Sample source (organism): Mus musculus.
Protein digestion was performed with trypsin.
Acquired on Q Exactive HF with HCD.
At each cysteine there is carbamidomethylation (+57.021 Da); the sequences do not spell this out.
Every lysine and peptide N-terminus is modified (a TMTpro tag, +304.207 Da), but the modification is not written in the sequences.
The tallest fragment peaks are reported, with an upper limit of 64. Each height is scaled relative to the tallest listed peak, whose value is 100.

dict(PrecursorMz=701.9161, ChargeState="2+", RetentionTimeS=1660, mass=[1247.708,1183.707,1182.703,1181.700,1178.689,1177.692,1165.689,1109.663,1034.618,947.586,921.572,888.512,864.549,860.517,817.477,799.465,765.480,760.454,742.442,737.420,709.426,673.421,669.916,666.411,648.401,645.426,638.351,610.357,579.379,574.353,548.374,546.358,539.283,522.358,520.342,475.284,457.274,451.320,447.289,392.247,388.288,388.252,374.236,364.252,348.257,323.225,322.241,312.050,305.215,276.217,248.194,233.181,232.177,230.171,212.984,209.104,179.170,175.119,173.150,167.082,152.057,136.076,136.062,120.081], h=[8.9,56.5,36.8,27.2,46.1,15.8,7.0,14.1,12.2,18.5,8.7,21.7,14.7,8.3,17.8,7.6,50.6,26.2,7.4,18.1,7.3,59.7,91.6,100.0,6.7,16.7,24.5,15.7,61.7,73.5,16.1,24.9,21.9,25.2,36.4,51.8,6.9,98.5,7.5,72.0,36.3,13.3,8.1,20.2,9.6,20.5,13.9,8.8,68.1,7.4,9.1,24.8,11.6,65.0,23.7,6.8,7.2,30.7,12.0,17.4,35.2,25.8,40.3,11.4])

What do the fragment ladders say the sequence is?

A precursor at m/z 701.9161 with charge 2+ means a neutral mass of 1401.818 Da.

y series (read from the C-terminus; start 19.018, water plus a proton):
y1 451.320: +432.302 = K(+304.21)
y2 522.358: +71.038 = A
y3 579.379: +57.021 = G
y4 666.411: +87.032 = S
y5 765.480: +99.069 = V
y6 864.549: +99.069 = V
From the final y ion to the whole peptide (MH+): 538.28 = possibly M(+15.99) + S, after taking off the terminal +304.21 (order not shown)

b series (read from the N-terminus; start 1.007, a proton):
b1 392.247: +391.240 = S with the terminal +304.21
b2 539.283: +147.036 = M(+15.99)
b3 638.351: +99.068 = V
b4 737.420: +99.069 = V

This spectrum was matched to SM[Oxidation]VVSGAK, which has a computed mass of 1401.815 Da.

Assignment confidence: 99%
Peak identities: 305.215 -> cleaved tag; 364.252 -> a1; 374.236 -> y5-H2O²⁺; 392.247 -> b1; 451.320 -> y1; 475.284 -> b2-CH4SO; 522.358 -> y2; 539.283 -> b2; 574.353 -> b3-CH4SO; 579.379 -> y3; 610.357 -> a3; 638.351 -> b3; 648.401 -> y4-H2O; 666.411 -> y4; 669.916 -> precursor-CH4SO²⁺; 673.421 -> b4-CH4SO; 709.426 -> a4; 737.420 -> b4; 760.454 -> b5-CH4SO; 765.480 -> y5; 817.477 -> b6-CH4SO; 864.549 -> y6; 888.512 -> b7-CH4SO; 947.586 -> y7-CH4SO